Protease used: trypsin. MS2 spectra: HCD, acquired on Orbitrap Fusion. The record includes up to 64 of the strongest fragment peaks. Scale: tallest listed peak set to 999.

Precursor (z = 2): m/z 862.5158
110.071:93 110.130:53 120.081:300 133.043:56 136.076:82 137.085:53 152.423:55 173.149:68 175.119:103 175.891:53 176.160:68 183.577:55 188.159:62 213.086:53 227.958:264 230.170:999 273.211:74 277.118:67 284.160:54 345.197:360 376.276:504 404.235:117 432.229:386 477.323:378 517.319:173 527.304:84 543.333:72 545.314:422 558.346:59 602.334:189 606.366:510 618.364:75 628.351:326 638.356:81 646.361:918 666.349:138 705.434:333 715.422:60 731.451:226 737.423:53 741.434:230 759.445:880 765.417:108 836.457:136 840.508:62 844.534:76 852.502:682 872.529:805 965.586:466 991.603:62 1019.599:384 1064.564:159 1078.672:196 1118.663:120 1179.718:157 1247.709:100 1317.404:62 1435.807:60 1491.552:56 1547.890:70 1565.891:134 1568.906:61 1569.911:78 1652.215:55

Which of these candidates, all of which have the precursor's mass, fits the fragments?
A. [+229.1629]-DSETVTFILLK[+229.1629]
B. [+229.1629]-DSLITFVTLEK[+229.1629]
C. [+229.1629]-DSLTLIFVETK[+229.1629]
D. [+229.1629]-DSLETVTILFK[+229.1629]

The answer is [+229.1629]-DSLTLIFVETK[+229.1629], option C.

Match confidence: 0.99
Matched peaks:
intact tag: 230.170
b4: 646.361
b5: 759.445
b6: 872.529
y5: 852.502
y3: 606.366
y1: 376.276
y6: 965.586
b3: 545.314
b2: 432.229
b7: 1019.599
y2: 477.323
b1: 345.197
y4: 705.434
b4-H2O: 628.351
imm(F): 120.081
b5-H2O: 741.434
a5: 731.451
y7: 1078.672
a3: 517.319
y8: 1179.718
b8: 1118.663
a2: 404.235
b9: 1247.709
b3-H2O: 527.304
a6: 844.534
a4: 618.364
a7: 991.603